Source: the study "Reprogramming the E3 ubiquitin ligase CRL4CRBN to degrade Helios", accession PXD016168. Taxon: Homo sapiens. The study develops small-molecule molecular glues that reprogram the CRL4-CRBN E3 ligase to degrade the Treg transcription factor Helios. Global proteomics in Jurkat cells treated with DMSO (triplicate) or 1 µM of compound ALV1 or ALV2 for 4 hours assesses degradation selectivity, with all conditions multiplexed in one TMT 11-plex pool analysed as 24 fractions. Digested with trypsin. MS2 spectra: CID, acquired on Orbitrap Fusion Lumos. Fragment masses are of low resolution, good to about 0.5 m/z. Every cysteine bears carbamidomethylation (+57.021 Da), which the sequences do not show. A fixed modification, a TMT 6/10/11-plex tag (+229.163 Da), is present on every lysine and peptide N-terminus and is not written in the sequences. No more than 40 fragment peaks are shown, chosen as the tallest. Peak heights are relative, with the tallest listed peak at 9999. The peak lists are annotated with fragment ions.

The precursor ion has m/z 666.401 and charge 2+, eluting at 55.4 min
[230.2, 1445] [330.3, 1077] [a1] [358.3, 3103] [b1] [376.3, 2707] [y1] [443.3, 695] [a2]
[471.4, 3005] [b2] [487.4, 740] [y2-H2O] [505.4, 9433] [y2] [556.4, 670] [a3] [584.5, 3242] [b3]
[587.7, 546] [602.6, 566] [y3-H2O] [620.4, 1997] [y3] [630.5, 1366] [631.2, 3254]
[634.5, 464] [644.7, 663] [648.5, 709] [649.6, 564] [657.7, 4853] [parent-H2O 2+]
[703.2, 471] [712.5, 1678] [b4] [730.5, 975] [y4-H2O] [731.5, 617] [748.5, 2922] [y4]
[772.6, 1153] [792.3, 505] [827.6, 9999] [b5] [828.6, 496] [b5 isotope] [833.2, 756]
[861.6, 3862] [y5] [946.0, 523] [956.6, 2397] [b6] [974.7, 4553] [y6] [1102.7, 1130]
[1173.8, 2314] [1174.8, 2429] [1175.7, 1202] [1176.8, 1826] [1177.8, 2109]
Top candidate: QLLQDEK - 0.99
Modifications: only the fixed ones
Chemical formula: C53[13C]8H104N12[15N]2O18
Theoretical neutral mass: 1330.7862 Da
Intensity explained: 71%
Cleavages seen: 6 of 6
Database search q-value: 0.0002
Protein: Tax1-binding protein 1 (TAX1BP1, Q86VP1)
Species: Homo sapiens
Observed mass: 1330.787 Da
Order taken from the database: none